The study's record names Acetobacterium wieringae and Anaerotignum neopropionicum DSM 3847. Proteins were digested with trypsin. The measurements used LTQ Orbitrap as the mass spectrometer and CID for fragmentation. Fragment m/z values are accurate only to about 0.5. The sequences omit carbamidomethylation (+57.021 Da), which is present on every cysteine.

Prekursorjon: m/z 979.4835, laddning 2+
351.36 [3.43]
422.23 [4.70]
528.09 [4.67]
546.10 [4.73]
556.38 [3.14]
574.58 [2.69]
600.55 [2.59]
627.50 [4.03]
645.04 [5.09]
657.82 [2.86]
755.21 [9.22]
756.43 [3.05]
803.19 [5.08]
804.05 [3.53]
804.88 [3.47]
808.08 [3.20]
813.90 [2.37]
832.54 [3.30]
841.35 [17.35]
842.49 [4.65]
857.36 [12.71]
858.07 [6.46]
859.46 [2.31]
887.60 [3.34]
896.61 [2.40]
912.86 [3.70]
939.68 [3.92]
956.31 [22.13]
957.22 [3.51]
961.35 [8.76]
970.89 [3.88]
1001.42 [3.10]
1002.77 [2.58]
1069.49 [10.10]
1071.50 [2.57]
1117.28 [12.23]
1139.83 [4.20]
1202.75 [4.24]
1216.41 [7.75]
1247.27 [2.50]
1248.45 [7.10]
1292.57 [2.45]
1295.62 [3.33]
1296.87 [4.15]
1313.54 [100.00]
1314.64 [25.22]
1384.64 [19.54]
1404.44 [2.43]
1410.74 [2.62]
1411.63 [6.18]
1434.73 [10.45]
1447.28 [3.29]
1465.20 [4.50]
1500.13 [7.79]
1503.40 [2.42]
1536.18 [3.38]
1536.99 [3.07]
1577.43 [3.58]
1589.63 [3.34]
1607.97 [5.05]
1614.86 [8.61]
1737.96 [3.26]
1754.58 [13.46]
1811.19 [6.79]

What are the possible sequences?
1. IMVDDAPFLDGQYAAFGK [90%]

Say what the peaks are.
y12+ at 1313.54, y12+ isotope at 1314.64, y9+ at 956.31, y13+ at 1384.64, y8+ at 841.35, b16+ at 1754.58, y16++ at 857.36, b10+ at 1117.28, y10+ at 1069.49, y15+ at 1614.86, y11+ at 1216.41, b6+ at 645.04, a5+ at 546.10, y4+ at 422.23, y8+ isotope at 842.49, y9+ isotope at 957.22, b15-H2O+ at 1589.63, y12-H2O+ at 1295.62

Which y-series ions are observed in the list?
y4, y8, y9, y10, y11, y12, y13, y15 and y16.